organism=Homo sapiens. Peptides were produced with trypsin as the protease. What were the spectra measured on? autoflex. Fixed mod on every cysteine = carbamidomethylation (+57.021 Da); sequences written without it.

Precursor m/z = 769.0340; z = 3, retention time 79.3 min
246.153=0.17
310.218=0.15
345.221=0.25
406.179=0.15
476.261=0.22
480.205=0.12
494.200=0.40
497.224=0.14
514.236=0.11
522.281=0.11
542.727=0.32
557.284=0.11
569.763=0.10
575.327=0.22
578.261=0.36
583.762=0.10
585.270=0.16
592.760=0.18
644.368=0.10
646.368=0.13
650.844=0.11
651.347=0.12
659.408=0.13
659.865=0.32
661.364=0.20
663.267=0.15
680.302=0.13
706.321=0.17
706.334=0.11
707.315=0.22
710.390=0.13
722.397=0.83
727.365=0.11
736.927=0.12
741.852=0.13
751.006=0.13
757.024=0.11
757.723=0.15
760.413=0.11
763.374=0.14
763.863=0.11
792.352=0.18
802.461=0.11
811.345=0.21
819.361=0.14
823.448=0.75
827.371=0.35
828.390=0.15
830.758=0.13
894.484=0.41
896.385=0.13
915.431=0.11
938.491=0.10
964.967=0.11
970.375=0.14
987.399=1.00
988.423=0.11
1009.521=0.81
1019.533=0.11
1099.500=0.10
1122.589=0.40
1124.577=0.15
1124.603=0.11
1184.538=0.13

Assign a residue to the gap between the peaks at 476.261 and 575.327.
They sit 99.066 apart, and that matches valine (V) (residue mass 99.068).

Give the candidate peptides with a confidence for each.
QLHGDEFCPVLDATFVMVAR
Confidence in the match: almost certain

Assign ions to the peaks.
246.153 y2; 345.221 y3; 476.261 y4; 494.200 b8^2; 542.727 b9^2; 575.327 y5; 651.347 y12-NH3^2; 659.865 y12^2; 663.267 b6-NH3; 680.302 b6; 706.321 b12^2; 722.397 y6; 741.852 b13^2; 763.374 p-NH3^3; 792.352 b14^2; 823.448 y7; 827.371 b7; 894.484 y8; 915.431 b16^2; 970.375 b8-NH3; 987.399 b8; 1009.521 y9; 1122.589 y10

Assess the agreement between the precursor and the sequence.
Calculation gives m/z 769.0416, hence an error of -9.9 ppm.